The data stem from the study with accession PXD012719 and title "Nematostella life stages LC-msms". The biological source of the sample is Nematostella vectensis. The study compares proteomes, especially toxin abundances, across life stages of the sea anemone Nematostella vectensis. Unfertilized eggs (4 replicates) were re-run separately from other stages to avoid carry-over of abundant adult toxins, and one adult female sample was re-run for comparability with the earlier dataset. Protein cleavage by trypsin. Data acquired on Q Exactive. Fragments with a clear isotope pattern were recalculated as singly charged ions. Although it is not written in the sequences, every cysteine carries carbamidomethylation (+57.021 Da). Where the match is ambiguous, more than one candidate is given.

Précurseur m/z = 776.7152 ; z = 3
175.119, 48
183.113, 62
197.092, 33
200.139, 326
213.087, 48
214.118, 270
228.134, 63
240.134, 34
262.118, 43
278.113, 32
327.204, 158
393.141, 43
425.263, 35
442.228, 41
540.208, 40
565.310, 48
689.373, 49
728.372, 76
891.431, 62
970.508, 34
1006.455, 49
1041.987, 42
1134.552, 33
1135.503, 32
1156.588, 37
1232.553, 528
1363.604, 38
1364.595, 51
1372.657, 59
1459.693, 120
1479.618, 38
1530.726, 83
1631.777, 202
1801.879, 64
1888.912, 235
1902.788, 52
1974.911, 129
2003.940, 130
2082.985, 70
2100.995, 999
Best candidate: NIPDSGLTASSEWNKYFTAAR
Reliability: high
Error: +2.4 ppm
Matched intensity: 59%
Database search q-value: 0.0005
Protein match: Uncharacterized protein (NEMVEDRAFT_v1g247592, A7SV43)
Position in protein: 662-682
Observed mass: 2327.124 Da
Order taken from the database: N1-I2, G6-L7, S11-E12, N14-K15, F17-A19
Fragment annotation:
175.12: y1
565.31: y5
728.37: y6
970.51: y8
1156.59: y9
1372.66: y11
1459.69: y12
1530.73: y13
1631.78: y14
1801.88: y16
1888.91: y17
2003.94: y18
2101.00: y19
228.13: b2
2082.99: b19
1041.99: b19^2
200.14: a2
213.09: int PD